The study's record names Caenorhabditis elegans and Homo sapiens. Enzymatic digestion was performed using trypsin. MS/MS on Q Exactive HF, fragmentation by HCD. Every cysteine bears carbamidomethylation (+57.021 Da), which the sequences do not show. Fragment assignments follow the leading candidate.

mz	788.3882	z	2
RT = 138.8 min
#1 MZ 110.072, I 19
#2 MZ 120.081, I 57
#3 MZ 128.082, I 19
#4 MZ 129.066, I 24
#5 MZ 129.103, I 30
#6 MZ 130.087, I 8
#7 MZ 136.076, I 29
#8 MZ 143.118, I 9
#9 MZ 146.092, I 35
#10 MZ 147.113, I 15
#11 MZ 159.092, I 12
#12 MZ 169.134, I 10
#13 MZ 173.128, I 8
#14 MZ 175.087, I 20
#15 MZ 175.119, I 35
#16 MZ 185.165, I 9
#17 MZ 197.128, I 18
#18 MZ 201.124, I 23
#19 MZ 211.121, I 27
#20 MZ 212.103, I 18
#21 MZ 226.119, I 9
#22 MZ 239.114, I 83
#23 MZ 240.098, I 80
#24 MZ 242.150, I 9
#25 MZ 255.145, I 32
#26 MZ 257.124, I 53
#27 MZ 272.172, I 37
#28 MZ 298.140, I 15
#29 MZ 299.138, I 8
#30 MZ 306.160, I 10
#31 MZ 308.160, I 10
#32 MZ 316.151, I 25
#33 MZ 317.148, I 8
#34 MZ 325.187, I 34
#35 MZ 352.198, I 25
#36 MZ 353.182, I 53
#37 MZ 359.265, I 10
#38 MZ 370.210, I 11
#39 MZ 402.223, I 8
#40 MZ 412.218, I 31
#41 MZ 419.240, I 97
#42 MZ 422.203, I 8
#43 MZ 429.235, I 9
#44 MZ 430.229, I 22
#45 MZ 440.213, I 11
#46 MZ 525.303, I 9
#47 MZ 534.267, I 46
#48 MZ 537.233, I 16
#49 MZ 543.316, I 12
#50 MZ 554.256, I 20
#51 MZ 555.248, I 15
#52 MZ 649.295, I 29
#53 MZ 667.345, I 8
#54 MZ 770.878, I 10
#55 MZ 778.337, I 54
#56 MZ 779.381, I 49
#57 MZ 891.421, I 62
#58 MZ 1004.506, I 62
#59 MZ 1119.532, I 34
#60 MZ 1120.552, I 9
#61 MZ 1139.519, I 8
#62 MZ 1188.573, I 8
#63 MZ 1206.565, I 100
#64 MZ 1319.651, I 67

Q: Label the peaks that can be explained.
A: y1 +R (175.12); y2 +P (272.17); y3 +F (419.24); y4 +D (534.27); y5 +D (649.30); y6 +E (778.34); y7 +L (891.42); y8 +L (1004.51); y9 +D (1119.53); y10 +S (1206.57); y11 +I (1319.65); b2 +QQ (257.12); b3 +I (370.21); y2-NH3 (255.15); b2-H2O (239.11); b2-NH3 (240.10); b3-H2O (352.20); b3-NH3 (353.18); b4-NH3 (440.21); b5-H2O (554.26); b6-H2O (667.35); b10-H2O (1139.52); precursor-H2O++ (779.38); internal IS-CO (173.13); internal IS (201.12); internal QI (242.15); internal ISD-H2O (298.14); internal ISD (316.15); internal ISDL (429.24); Imm-F (120.08)

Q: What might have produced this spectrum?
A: QQISDLLEDDFPR
Confidence in the match: almost certain
Alternative assignments: nothing close